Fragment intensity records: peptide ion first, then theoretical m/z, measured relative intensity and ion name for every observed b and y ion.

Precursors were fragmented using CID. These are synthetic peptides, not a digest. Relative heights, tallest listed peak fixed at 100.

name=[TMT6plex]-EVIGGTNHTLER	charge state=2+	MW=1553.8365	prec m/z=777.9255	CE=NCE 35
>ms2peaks
	1380.7321 : 29 [b11]
	1251.6895 : 3 [b10]
	1196.6382 : 41 [y11]
	1138.6053 : 3 [b9]
	1097.5698 : 62 [y10]
	1037.5577 : 10 [b8]
	984.4857 : 89 [y9]
	927.4643 : 13 [y8]
	900.4988 : 20 [b7]
	870.4428 : 5 [y7]
	786.4559 : 6 [b6]
	769.3951 : 100 [y6]
	690.8697 : 28 [b11(2+)]
	685.4082 : 8 [b5]
	655.3522 : 14 [y5]
	628.3867 : 16 [b4]
	626.3484 : 7 [b10(2+)]
	598.8228 : 14 [y11(2+)]
	571.3653 : 42 [b3]
	569.8063 : 20 [b9(2+)]
	549.2885 : 3 [y10(2+)]
	519.2825 : 22 [b8(2+)]
	518.2933 : 6 [y4]
	464.2358 : 1 [y8(2+)]
	458.2812 : 50 [b2]
	417.2456 : 5 [y3]
	359.2128 : 51 [b1]
	304.1616 : 2 [y2]

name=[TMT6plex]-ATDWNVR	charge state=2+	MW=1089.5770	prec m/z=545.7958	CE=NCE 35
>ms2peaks
	916.4726 : 10 [b6]
	817.4042 : 20 [b5]
	790.3842 : 6 [y6]
	703.3613 : 6 [b4]
	689.3365 : 2 [y5]
	574.3096 : 100 [y4]
	517.2819 : 100 [b3]
	402.2550 : 3 [b2]
	301.2073 : 5 [b1]
	274.1874 : 2 [y2]
	175.1190 : 4 [y1]

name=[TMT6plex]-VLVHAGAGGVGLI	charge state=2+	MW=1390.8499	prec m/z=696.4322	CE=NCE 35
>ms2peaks
	1090.6571 : 1 [b10]
	1063.6259 : 1 [y12]
	991.5886 : 2 [b9]
	950.5418 : 1 [y11]
	934.5671 : 3 [b8]
	877.5457 : 6 [b7]
	851.4734 : 2 [y10]
	806.5086 : 3 [b6]
	749.4871 : 7 [b5]
	714.4145 : 2 [y9]
	678.4500 : 14 [b4]
	643.3774 : 2 [y8]
	630.8849 : 30 [b12(2+)]
	574.3429 : 100 [b11(2+)]
	545.8322 : 26 [b10(2+)]
	541.3911 : 9 [b3]
	532.3166 : 12 [y12(2+)]
	515.3188 : 1 [y6]
	496.2979 : 58 [b9(2+)]
	467.7872 : 10 [b8(2+)]
	442.3227 : 4 [b2]
	439.2765 : 9 [b7(2+)]
	403.7579 : 8 [b6(2+)]
	329.2386 : 2 [b1]

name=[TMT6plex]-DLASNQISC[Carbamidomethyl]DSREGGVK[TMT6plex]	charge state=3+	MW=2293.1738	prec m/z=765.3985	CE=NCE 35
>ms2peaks
	1333.6255 : 14 [b10]
	1323.6525 : 2 [y10]
	1058.5680 : 1 [b8]
	975.4993 : 14 [y16(2+)]
	971.5359 : 4 [b7]
	961.5628 : 3 [y7]
	959.9600 : 4 [b16(2+)]
	918.9572 : 8 [y15(2+)]
	910.4257 : 3 [b15(2+)]
	883.4387 : 8 [y14(2+)]
	874.5308 : 1 [y6]
	858.4518 : 6 [b6]
	853.4043 : 1 [b13(2+)]
	839.9226 : 2 [y13(2+)]
	788.8830 : 2 [b12(2+)]
	782.9012 : 1 [y12(2+)]
	730.3933 : 100 [b5]
	718.4297 : 7 [y5]
	662.3298 : 4 [y10(2+)]
	618.8138 : 2 [y9(2+)]
	616.3503 : 2 [b4]
	589.3871 : 7 [y4]
	538.7985 : 1 [y8(2+)]
	532.3656 : 2 [y3]
	529.3184 : 5 [b3]
	481.2850 : 46 [y7(2+)]
	475.3441 : 1 [y2]
	458.2812 : 3 [b2]
	376.2757 : 6 [y1]
	345.1971 : 6 [b1]